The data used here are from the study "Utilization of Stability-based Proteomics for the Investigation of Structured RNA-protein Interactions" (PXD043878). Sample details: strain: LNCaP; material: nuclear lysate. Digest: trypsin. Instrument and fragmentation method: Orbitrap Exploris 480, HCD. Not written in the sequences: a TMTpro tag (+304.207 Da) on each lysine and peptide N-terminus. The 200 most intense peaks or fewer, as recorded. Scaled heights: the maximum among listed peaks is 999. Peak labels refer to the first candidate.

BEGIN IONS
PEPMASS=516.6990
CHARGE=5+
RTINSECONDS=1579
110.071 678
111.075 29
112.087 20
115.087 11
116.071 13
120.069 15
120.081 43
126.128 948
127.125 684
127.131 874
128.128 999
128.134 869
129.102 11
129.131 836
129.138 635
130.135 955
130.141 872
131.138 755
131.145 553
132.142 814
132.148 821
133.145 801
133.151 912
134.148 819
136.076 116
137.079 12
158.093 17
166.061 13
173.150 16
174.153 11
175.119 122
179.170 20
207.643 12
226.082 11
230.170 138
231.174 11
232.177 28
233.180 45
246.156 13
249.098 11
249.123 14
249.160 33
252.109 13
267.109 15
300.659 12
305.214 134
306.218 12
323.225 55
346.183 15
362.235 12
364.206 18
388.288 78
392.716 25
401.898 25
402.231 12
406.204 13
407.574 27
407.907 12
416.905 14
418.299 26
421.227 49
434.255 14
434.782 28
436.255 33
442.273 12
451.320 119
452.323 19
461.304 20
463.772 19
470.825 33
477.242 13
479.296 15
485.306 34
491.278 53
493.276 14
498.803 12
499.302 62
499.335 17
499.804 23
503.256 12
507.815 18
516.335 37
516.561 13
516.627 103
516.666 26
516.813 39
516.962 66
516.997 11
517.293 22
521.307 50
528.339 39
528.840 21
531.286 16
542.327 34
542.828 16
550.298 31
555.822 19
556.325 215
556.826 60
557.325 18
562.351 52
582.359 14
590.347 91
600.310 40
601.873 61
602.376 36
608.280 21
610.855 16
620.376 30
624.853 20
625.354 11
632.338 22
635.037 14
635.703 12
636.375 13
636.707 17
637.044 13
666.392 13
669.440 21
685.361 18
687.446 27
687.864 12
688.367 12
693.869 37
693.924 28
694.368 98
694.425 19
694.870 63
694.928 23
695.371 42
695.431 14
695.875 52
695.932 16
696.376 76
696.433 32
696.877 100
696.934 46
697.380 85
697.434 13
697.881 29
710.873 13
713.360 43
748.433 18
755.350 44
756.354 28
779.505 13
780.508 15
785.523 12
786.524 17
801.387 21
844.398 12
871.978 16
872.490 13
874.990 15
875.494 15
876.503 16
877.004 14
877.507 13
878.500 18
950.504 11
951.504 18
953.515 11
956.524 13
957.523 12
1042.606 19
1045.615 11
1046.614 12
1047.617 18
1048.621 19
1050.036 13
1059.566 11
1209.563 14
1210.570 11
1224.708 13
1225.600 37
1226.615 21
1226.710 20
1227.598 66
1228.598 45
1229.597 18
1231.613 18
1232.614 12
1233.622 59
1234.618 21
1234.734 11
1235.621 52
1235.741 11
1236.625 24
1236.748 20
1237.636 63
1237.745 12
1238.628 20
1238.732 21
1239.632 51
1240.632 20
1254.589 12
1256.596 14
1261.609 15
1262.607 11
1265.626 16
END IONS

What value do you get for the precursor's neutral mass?
2578.459 Da [(m/z − 1.00728) × 5].

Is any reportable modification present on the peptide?
No, none to report.

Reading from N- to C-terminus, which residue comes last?
Lysine, symbol K.

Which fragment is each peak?
128.128 is reporter ion, 130.135 is reporter ion, 126.128 is reporter ion, 133.151 is reporter ion, 127.131 is reporter ion, 130.141 is reporter ion, 128.134 is reporter ion, 129.131 is reporter ion, 132.148 is reporter ion, 134.148 is reporter ion, 132.142 is reporter ion, 133.145 is reporter ion, 131.138 is reporter ion, 127.125 is reporter ion, 110.071 is imm H, 129.138 is reporter ion, 131.145 is reporter ion, 556.325 is b4^2, 305.214 is whole tag, 451.320 is y1, 499.302 is b3^2, 601.873 is y5^2, 556.826 is b4^2+i, 120.081 is imm F, 528.339 is y4^2, 602.376 is y5^2+i, 470.825 is y3^2, 436.255 is b1, 111.075 is imm H+i, 434.782 is b2^2, 499.804 is b3^2+i, 528.840 is y4^2+i, 624.853 is b5^2, 452.323 is y1+i, 557.325 is b4^2+2i, 416.905 is b5^3, 666.392 is y6^2, 306.218 is whole tag+i, 625.354 is b5^2+i

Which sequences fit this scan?
1. MKENHEFDGKK 99%

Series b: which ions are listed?
b1, b2, b3, b4 and b5.

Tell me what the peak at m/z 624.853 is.
m/z 624.853 is b5^2: the first 5 residues (MKENH), charge 2+.

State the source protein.
Long-chain fatty acid transport protein 2 (SLC27A2, O14975), residues 531 to 541.

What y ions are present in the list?
y1, y3, y4, y5 and y6.